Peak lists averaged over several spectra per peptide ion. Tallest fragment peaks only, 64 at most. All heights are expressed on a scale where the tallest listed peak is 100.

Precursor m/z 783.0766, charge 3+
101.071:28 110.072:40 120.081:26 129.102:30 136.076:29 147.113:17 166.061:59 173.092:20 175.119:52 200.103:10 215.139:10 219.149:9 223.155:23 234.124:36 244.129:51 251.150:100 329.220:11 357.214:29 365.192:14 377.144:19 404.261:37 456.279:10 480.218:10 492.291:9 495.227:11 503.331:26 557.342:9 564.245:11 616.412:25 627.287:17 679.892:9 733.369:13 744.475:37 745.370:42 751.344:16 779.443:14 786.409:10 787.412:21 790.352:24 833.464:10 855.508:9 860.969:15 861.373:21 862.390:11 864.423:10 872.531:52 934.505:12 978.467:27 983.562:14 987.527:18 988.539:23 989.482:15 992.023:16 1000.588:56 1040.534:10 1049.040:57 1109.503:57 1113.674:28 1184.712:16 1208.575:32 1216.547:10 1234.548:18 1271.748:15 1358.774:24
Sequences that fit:
#1 IHNDFYAQSSALQQQLVTKR - 99%
Mods: none | Theoretical neutral mass: 2346.2080 Da | Cleavages seen: 16 of 19 | Source protein: Signaling pathway modulator ZraP (zraP, P0AAA9) | Location: 51-70 | Taxon: Escherichia coli | Residues the ladder does not order: I1-H2, A7-Q8, T18-K19
Fragment matches:
101.071 28 imm Q
110.072 40 imm H
120.081 26 imm F
129.102 30 ?
136.076 29 imm Y
147.113 17 ?
166.061 59 ?
173.092 20 ?
175.119 52 y1+
200.103 10 internal AQ
215.139 10 ?
219.149 9 ?
223.155 23 a2+
234.124 36 ?
244.129 51 ?
251.150 100 b2+
329.220 11 internal VTK
357.214 29 ?
365.192 14 b3+
377.144 19 internal NDF
404.261 37 y3+
456.279 10 ?
480.218 10 b4+
492.291 9 y8-NH3++
495.227 11 b8++
503.331 26 y4+
557.342 9 y9++
564.245 11 ?
616.412 25 y5+
627.287 17 b5+
679.892 9 y12++
733.369 13 ?
744.475 37 y6+
745.370 42 ?
751.344 16 ?
779.443 14 y14++
786.409 10 ?
787.412 21 ?
790.352 24 b6+
833.464 10 ?
855.508 9 y7-NH3+
860.969 15 y15++
861.373 21 ?
862.390 11 ?
864.423 10 ?
872.531 52 y7+
934.505 12 y16++
978.467 27 ?
983.562 14 y8-NH3+
987.527 18 ?
988.539 23 ?
989.482 15 ?
992.023 16 y17++
1000.588 56 y8+
1040.534 10 y18-NH3++
1049.040 57 y18++
1109.503 57 ?
1113.674 28 y9+
1184.712 16 y10+
1208.575 32 ?
1216.547 10 b11-H2O+
1234.548 18 b11+
1271.748 15 y11+
1358.774 24 y12+

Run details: Sample source (organism): Escherichia coli. For these spectra the fragmentation method was HCD.